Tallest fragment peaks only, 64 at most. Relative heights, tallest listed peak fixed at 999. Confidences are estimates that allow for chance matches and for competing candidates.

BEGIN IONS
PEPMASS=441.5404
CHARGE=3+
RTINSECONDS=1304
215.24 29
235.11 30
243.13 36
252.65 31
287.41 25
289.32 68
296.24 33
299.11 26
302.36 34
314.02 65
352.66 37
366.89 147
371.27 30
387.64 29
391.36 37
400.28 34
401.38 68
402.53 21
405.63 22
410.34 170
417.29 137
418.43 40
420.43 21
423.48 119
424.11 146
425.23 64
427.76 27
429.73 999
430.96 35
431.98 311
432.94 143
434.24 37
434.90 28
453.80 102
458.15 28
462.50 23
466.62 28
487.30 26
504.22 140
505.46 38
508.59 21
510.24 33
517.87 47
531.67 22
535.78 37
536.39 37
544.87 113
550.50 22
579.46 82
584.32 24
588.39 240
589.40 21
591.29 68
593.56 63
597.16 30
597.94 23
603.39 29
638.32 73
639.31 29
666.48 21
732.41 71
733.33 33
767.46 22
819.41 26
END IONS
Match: FSRPDESSQNR
Confidence: near certain
Modified residues: none
Explained intensity: 33%
Stretches of unproven order: P4-D5, Q9-R11
Interpreted peaks:
| m/z | ion |
|---|---|
| 235.11 | b2 |
| 296.24 | y5^2 |
| 366.89 | b6^2 |
| 391.36 | b3 |
| 400.28 | y3-17 |
| 410.34 | b7^2 |
| 417.29 | y3 |
| 453.80 | b8^2 |
| 487.30 | y4-17 |
| 504.22 | y4 |
| 544.87 | y9^2 |
| 579.46 | y10-18^2 |
| 588.39 | y10^2 |
| 591.29 | y5 |
| 603.39 | b5 |
| 732.41 | b6 |
| 733.33 | b6 13C |
| 819.41 | b7 |

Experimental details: Sample source (organism): Mus musculus. Recorded for this sample: run type: fraction series; material: brain; extract: whole proteome, in-gel tryptic digest; fraction: 1. Protease: trypsin. The instrument was LTQ Orbitrap, and the fragmentation method was CID. Low-resolution MS/MS; allow 0.5 m/z on fragment masses.